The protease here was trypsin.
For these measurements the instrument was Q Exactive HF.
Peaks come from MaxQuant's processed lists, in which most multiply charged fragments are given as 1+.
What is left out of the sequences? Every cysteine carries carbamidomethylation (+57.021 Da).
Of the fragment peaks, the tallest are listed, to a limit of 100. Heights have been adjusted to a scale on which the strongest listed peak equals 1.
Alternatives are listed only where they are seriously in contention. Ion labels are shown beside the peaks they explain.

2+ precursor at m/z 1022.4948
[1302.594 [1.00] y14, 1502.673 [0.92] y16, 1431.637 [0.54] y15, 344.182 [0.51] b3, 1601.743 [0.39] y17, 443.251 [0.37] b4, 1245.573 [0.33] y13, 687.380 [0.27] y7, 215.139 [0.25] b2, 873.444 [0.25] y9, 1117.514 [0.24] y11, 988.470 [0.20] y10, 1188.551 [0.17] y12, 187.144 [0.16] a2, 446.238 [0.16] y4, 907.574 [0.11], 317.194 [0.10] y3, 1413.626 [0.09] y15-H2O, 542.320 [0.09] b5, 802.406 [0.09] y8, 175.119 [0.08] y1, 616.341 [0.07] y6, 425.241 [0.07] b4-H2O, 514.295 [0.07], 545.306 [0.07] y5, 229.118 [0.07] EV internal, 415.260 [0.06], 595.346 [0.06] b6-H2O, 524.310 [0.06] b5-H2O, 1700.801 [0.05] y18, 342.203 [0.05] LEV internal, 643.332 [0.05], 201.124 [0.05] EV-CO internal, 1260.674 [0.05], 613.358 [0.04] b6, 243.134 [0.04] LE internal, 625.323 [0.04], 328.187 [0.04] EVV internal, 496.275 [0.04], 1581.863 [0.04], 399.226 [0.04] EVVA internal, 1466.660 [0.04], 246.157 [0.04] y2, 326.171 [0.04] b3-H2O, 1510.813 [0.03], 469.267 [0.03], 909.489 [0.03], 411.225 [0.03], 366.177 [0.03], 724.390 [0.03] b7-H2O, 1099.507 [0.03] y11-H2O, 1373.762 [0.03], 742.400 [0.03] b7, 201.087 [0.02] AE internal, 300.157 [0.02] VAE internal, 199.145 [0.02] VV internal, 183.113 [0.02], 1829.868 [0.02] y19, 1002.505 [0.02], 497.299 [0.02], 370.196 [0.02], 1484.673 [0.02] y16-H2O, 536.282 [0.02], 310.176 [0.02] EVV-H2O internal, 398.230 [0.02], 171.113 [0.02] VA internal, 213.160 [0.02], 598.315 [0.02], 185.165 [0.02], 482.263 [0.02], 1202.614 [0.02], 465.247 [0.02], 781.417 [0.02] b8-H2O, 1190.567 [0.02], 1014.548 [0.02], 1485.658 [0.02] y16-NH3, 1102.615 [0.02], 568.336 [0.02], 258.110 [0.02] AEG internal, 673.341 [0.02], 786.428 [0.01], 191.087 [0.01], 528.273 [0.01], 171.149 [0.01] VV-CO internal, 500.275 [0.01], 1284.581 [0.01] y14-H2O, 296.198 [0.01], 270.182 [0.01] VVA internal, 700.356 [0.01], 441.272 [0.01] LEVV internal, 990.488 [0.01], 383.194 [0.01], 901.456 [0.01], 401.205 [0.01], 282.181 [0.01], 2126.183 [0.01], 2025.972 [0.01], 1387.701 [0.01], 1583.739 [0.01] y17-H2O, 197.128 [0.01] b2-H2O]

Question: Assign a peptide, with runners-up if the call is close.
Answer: TLEVVAEGGAEDADAAVEAAR (prob. 0.99)

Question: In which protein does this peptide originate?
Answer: Betaine aldehyde dehydrogenase (gbsA2, A0ABY3Z0N0), residues 32 to 52.

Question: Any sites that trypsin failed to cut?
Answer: The peptide contains none.

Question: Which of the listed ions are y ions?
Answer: y1, y2, y3, y4, y5, y6, y7, y8, y9, y10, y11, y12, y13, y14, y15, y16, y17, y18 and y19.